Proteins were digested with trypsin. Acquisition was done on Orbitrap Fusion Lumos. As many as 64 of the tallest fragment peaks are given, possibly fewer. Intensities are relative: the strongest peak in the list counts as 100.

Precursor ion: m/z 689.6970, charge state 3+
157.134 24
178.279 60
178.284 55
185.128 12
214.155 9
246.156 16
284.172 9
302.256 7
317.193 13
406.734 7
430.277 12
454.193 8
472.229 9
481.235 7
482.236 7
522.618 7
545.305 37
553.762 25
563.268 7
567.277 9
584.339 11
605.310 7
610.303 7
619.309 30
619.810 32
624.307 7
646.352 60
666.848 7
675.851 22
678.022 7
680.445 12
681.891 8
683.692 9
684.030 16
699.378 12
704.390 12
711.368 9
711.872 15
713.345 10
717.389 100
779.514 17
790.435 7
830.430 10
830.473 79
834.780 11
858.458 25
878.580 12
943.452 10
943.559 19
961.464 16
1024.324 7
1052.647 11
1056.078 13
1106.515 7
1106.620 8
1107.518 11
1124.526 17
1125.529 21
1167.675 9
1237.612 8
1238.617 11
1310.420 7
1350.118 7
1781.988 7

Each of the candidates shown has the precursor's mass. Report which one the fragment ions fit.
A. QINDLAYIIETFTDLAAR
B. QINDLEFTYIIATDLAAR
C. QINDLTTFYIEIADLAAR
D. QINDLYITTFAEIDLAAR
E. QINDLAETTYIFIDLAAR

B, QINDLEFTYIIATDLAAR. Counting the matched b and y ions gives 5 for A, 13 for B, 5 for C, 5 for D and 4 for E.

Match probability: 0.99
Annotation: {"int(IA-CO)": 157.134, "int(IA)": 185.128, "a2": 214.155, "y2": 246.156, "y3": 317.193, "y8-H2O²⁺": 406.734, "y4": 430.277, "b4-NH3": 454.193, "y5": 545.305, "b5-NH3": 567.277, "y6": 646.352, "precursor-H2O³⁺": 683.692, "precursor-H2O³⁺ 13C": 684.030, "y7-H2O": 699.378, "b6": 713.345, "y7": 717.389, "y8": 830.473, "b8-H2O": 943.452, "y9": 943.559, "b8": 961.464, "b9-H2O": 1106.515, "y10": 1106.620, "b9": 1124.526, "b9 13C": 1125.529, "b10": 1237.612, "b10 13C": 1238.617}